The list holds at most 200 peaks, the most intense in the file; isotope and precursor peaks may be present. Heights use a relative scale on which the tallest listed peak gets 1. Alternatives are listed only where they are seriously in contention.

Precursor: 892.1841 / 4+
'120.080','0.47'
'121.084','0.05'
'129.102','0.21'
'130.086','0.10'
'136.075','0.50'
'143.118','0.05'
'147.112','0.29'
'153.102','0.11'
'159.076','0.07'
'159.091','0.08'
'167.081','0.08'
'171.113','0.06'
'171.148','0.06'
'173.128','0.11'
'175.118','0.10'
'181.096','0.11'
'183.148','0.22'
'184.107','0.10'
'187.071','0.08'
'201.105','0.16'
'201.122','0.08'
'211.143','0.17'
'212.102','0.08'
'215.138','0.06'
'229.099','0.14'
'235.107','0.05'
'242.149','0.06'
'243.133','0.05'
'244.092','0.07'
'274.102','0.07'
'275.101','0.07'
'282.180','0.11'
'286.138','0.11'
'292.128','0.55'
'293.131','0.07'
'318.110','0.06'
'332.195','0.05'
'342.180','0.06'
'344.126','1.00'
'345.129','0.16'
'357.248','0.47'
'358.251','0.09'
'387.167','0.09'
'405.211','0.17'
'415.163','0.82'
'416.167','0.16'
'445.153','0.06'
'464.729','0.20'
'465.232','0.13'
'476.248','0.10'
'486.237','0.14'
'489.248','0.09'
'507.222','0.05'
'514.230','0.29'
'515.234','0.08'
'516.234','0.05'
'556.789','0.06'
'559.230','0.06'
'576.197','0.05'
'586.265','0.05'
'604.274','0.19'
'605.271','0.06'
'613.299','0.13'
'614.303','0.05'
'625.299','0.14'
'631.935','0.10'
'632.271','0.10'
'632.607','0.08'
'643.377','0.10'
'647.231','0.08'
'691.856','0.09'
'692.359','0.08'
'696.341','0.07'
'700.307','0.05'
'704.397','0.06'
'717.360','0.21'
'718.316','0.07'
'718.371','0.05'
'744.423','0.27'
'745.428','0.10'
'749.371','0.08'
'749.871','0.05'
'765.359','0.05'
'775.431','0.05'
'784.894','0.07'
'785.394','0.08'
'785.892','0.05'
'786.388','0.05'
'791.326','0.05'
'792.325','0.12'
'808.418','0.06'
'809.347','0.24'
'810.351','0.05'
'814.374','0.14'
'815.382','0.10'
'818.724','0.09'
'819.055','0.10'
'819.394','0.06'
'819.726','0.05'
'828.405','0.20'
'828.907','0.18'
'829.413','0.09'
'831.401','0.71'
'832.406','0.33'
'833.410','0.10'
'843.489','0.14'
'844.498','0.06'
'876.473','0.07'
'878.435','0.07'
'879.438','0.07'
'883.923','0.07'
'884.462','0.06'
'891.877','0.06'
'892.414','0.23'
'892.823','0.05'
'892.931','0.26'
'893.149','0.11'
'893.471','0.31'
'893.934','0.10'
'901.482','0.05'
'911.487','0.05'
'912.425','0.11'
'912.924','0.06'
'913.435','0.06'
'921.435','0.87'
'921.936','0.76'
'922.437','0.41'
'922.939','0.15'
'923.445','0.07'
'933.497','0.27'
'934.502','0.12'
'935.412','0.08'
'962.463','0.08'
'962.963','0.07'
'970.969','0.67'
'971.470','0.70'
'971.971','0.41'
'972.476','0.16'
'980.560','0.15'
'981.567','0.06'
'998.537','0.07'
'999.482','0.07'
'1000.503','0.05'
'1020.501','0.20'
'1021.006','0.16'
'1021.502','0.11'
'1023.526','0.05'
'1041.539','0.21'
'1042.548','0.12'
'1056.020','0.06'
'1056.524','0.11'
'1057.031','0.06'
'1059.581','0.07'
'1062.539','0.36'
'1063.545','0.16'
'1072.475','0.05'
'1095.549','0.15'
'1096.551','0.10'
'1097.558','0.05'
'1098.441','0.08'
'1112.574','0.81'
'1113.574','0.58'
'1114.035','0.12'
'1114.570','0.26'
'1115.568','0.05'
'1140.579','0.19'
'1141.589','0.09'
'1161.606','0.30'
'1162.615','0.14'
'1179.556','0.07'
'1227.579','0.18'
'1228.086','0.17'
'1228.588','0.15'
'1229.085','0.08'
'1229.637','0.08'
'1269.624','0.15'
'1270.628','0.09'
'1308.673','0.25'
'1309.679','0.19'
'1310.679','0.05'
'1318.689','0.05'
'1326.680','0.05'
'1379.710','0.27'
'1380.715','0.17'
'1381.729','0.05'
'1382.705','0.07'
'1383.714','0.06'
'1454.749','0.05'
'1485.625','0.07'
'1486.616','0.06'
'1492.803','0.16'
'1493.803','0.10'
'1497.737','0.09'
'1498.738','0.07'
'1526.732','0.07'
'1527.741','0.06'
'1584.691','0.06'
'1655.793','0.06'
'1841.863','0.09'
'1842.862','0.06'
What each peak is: 147.112 is y1 | 357.248 is y3 | 643.377 is y6 | 744.423 is y7 | 843.489 is y8 | 1140.579 is y10 | 1269.624 is y11 | 1382.705 is y12 | 691.856 is y12^2 | 1497.737 is y13 | 749.371 is y13^2 | 784.894 is y14^2 | 1655.793 is y15 | 828.405 is y15^2 | 1841.863 is y17 | 921.435 is y17^2 | 970.969 is y18^2 | 1020.501 is y19^2 | 1056.020 is y20^2 | 1227.579 is y23^2 | 818.724 is y23^3 | 212.102 is b2 | 718.316 is b6 | 831.401 is b7 | 1041.539 is b9 | 1112.574 is b10 | 1526.732 is b14 | 129.102 is y1-H2O | 130.086 is y1-NH3 | 883.923 is y16-H2O^2 | 912.425 is y17-H2O^2 | 962.463 is y18-NH3^2 | 292.128 is b3-NH3 | 586.265 is b5-NH3 | 700.307 is b6-H2O | 814.374 is b7-NH3 | 1023.526 is b9-H2O | 1095.549 is b10-NH3 | 184.107 is a2 | 1498.738 is a14 | 143.118 is internal-AV-CO | 159.076 is internal-SA | 171.113 is internal-AV | 173.128 is internal-VT-CO | 183.148 is internal-IP-CO | 187.071 is internal-DA | 201.105 is internal-PM-CO | 201.122 is internal-VT | 211.143 is internal-IP | 215.138 is internal-LE-CO | 229.099 is internal-PM | 243.133 is internal-LE | 274.102 is internal-GES | 282.180 is internal-PLA | 286.138 is internal-DAV | 318.110 is internal-MDA | 342.180 is internal-PPF | 344.126 is internal-PMD | 415.163 is internal-APMD | 489.248 is internal-PPFF | 507.222 is internal-PFFD | 514.230 is internal-PMDAV | 604.274 is internal-PPFFD | 613.299 is internal-PMDAVV | 625.299 is internal-PLAPMD | 717.360 is internal-PPFFDI | 120.080 is immonium F | 121.084 is immonium F iso1 | 293.131 is b3-NH3 iso1 | 345.129 is internal-PMD iso1 | 358.251 is y3 iso1 | 416.167 is internal-APMD iso1 | 515.234 is internal-PMDAV iso1 | 516.234 is internal-PMDAV iso2 | 614.303 is internal-PMDAVV iso1 | 692.359 is y12^2 iso1 | 745.428 is y7 iso1 | 749.871 is y13^2 iso1 | 785.394 is y14^2 iso1 | 785.892 is y14^2 iso2 | 786.388 is y14^2 iso3 | 815.382 is b7-NH3 iso1 | 819.055 is y23^3 iso1 | 819.394 is y23^3 iso2 | 819.726 is y23^3 iso3 | 828.907 is y15^2 iso1 | 829.413 is y15^2 iso2 | 832.406 is b7 iso1 | 833.410 is b7 iso2 | 844.498 is y8 iso1 | 912.924 is y17-H2O^2 iso1 | 921.936 is y17^2 iso1 | 922.437 is y17^2 iso2 | 922.939 is y17^2 iso3 | 962.963 is y18-NH3^2 iso1 | 971.470 is y18^2 iso1 | 971.971 is y18^2 iso2 | 972.476 is y18^2 iso3 | 1021.006 is y19^2 iso1 | 1021.502 is y19^2 iso2 | 1042.548 is b9 iso1 | 1056.524 is y20^2 iso1 | 1057.031 is y20^2 iso2 | 1096.551 is b10-NH3 iso1 | 1097.558 is b10-NH3 iso2 | 1113.574 is b10 iso1 | 1114.570 is b10 iso2 | 1115.568 is b10 iso3 | 1141.589 is y10 iso1 | 1228.086 is y23^2 iso1 | 1228.588 is y23^2 iso2 | 1229.085 is y23^2 iso3 | 1270.628 is y11 iso1 | 1383.714 is y12 iso1 | 1527.741 is b14 iso1 | 1842.862 is y17 iso1
ID: NPPFFDIPLAPMDAVVGESADLEC(cam)HVTGTQPIK
Estimated probability: 99%
Other candidates: none close
Modified residues: carbamidomethylation on C24
Formula: C159H245N39O50S2
Calculated mass: 3564.7269 Da
Precursor mass error: -5.5 ppm
Share of listed intensity explained: 69%
Bonds covered: 20 of 32
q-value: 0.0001
Protein match: Titin (Ttn, A2ASS6)
Taxon: Mus musculus
Observed mass: 3564.707 Da
Order not shown by the fragments: N1-P2, P3-D6, P8-L9, P11-D13, G17-E18, C24-H25, G28-Q30, P31-I32

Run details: The sample material stems from Mus musculus. Sample conditions: strain: C57BL/6J; material: quadriceps muscle; extract: multiplexed kinase inhibitor bead enrichment. The proteins underwent trypsin digestion. Fragmentation was carried out by HCD, with Q Exactive HF as the instrument.